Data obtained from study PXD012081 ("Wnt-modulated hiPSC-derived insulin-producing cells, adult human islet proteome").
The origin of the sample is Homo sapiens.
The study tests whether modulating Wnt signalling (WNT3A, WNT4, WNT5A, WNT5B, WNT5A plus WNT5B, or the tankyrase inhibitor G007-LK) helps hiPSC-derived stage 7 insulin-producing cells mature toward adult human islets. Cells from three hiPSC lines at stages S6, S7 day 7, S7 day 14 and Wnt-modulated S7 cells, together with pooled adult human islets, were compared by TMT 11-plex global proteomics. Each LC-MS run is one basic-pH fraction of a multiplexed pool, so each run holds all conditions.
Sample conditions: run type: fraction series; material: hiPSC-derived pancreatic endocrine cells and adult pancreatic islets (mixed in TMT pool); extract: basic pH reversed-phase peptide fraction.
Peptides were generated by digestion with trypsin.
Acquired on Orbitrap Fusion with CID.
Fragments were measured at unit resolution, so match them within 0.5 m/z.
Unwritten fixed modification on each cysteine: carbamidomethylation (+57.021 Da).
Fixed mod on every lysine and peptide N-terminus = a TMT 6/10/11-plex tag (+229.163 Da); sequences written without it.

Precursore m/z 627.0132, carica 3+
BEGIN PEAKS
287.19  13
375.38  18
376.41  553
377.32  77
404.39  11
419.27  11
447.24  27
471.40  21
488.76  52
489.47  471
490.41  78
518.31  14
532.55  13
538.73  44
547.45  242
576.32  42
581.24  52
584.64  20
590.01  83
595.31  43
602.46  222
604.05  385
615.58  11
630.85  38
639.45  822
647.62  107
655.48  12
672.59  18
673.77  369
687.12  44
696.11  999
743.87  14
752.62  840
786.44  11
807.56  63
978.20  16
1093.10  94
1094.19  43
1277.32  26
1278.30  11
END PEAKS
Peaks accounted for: [(376.41, "y1"), (377.32, "y1 13C"), (471.40, "y2-H2O"), (489.47, "y2"), (490.41, "y2 13C"), (547.45, "b8++"), (576.32, "b3"), (584.64, "y3-H2O"), (602.46, "y3"), (604.05, "b9++"), (639.45, "b10++"), (647.62, "b4"), (673.77, "y4"), (687.12, "b11-H2O++"), (696.11, "b11++"), (752.62, "b12++"), (807.56, "b5")]
Peptide call: SCVACGNDIALIK - almost certain
Modified residues: only the fixed ones
Molecular formula: C74[13C]8H141N19[15N]2O24S2
Precursor mass error: +3.7 ppm
Bond coverage: 8 of 12
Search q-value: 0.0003
Neutral mass: 1878.018 Da
Stretches of unproven order: S1-V3, G6-D8